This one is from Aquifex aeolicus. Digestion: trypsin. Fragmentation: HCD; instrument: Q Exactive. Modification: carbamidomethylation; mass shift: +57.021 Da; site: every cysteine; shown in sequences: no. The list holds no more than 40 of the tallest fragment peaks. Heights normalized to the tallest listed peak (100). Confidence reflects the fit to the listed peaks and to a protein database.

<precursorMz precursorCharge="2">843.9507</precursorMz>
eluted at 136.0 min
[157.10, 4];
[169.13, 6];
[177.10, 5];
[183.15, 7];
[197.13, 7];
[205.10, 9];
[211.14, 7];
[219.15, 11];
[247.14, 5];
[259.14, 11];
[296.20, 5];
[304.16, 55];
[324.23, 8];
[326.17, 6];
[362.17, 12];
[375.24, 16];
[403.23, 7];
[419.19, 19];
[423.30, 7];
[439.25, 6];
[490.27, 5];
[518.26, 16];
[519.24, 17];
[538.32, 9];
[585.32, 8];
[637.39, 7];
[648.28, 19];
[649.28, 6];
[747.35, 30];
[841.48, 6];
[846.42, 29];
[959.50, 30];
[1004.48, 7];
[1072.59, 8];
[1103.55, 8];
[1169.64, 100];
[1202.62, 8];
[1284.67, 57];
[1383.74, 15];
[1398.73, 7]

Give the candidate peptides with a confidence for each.
VGFVDPILVVEGEEGK (99%)

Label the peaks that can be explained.
157.10 b2, 177.10 internal GF-CO, 183.15 internal PI-CO, 205.10 internal GF, 211.14 internal PI, 219.15 internal FV-CO, 247.14 internal FV, 304.16 b3, 324.23 internal PIL, 326.17 internal DPI, 362.17 internal FVD, 375.24 a4, 403.23 b4, 419.19 internal GFVD, 423.30 internal PILV, 439.25 internal DPIL, 490.27 a5, 518.26 b5, 519.24 y5, 585.32 y11++, 648.28 y6, 747.35 y7, 841.48 b8, 846.42 y8, 959.50 y9, 1072.59 y10, 1169.64 y11, 1284.67 y12, 1383.74 y13